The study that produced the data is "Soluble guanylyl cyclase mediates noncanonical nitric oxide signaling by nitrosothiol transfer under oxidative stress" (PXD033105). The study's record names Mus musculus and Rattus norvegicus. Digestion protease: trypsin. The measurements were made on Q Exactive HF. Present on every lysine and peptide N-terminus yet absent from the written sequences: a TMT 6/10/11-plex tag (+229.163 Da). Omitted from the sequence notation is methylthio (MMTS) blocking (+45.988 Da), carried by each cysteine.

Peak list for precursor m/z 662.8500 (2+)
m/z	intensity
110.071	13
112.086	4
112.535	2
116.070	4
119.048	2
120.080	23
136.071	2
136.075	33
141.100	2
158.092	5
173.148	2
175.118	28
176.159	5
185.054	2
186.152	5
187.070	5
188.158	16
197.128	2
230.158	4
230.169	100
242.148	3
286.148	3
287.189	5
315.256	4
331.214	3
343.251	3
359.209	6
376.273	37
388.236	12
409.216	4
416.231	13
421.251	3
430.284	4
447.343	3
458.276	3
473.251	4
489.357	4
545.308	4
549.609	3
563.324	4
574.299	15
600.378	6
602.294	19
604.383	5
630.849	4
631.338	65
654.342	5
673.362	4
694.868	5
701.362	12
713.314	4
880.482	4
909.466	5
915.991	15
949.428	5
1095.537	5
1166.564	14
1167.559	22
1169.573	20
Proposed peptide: GEGEVCVK (prob. 0.98)
Mods: only the fixed ones
Elemental formula: C50[13C]8H99N11[15N]2O17S2
Calculated mass: 1323.6932 Da
Precursor error: -5.9 ppm
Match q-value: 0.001
Residues the ladder does not order: C6-V7
Assignments: y1 (376.27), y6 (909.47), b1 (287.19), b2 (416.23), b3 (473.25), b4 (602.29), b5 (701.36), b7 (949.43), a2 (388.24), a4 (574.30), a5 (673.36), precursor-NH3 2+ (654.34), cleaved tag (230.17)